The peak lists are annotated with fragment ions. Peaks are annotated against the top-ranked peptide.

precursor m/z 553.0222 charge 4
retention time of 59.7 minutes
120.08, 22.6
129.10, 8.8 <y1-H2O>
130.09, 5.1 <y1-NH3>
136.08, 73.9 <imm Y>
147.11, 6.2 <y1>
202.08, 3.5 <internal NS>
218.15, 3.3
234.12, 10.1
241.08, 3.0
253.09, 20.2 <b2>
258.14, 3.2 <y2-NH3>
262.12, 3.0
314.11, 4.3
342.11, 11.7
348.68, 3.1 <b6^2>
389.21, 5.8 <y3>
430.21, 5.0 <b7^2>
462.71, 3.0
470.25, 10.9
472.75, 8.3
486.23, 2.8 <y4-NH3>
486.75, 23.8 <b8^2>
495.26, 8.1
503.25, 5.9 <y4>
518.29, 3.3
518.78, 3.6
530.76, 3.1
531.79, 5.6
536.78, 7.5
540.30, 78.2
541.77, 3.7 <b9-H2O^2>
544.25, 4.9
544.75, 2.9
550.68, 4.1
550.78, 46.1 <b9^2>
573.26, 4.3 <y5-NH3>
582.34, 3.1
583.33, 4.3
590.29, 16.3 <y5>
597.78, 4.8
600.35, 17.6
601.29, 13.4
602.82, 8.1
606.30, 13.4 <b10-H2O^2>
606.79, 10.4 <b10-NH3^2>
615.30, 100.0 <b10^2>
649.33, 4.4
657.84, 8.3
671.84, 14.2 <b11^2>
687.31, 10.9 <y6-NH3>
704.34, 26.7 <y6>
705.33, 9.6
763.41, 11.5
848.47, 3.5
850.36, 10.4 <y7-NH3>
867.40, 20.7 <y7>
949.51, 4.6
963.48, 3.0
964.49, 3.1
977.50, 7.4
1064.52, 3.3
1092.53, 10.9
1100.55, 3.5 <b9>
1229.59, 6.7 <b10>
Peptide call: HDSSIRYLQEIYNSNNQK
Match probability: 0.99
Modifications: none; Molecular formula: C94H145N29O33; Calculated monoisotopic mass: 2208.0560 Da; Intensity explained: 59%; Backbone bonds with an ion: 12 of 17; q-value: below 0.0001; Species: Homo sapiens; Termini: one end was not made by the enzyme; Residues the ladder does not order: H1-D2, S3-R6, N16-Q17

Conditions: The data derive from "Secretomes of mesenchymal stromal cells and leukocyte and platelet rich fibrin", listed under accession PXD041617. Sample source (organism): Homo sapiens. Sample conditions: material: L-PRF conditioned medium; extract: conditioned medium, 3 kDa ultrafiltration. Digestion protease: trypsin. The mass spectrometer used was LTQ Orbitrap Elite, with HCD as the fragmentation method.